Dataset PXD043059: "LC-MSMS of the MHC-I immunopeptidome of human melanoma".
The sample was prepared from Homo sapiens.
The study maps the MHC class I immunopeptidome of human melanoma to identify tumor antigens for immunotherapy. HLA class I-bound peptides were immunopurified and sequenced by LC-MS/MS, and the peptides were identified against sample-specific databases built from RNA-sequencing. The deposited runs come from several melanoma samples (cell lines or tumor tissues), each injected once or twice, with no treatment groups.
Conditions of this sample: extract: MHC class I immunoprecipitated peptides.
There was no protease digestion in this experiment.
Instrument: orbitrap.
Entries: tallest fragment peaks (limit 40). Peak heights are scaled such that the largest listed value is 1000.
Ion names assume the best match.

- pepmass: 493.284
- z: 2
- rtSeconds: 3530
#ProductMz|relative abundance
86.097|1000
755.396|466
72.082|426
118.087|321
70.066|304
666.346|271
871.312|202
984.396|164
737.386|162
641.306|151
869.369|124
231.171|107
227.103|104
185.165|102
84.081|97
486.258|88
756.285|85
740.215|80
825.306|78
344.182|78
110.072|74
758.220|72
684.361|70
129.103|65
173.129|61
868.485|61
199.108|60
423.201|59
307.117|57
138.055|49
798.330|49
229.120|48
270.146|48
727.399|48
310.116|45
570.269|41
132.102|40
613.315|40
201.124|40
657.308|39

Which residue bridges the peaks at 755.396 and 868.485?
The spacing of 113.089 matches leucine or isoleucine (L/I), whose residue mass is 113.084.

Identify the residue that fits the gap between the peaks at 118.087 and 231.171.
Spacing 113.084 -> leucine or isoleucine (L/I), residue mass 113.084.

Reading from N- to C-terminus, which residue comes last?
It is valine (V).

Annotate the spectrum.
70.066 is imm. P; 72.082 is imm. V; 84.081 is imm. K-NH3; 86.097 is imm. L/I; 118.087 is y1; 199.108 is int(PT); 201.124 is int(EV-CO); 229.120 is int(EV); 231.171 is y2; 270.146 is int(PTA); 486.258 is b4; 666.346 is b6-H2O; 684.361 is b6; 727.399 is a7; 737.386 is b7-H2O; 755.396 is b7; 868.485 is b8

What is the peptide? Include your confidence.
KEEVPTALV (prob. 0.99)

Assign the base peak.
The ion imm. L/I accounts for m/z 86.097: the immonium ion of leucine or isoleucine.

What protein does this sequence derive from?
SWI/SNF complex subunit SMARCC2 (SMARCC2, Q8TAQ2), residues 704 to 712.

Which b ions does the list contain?
b4, b6, b7 and b8.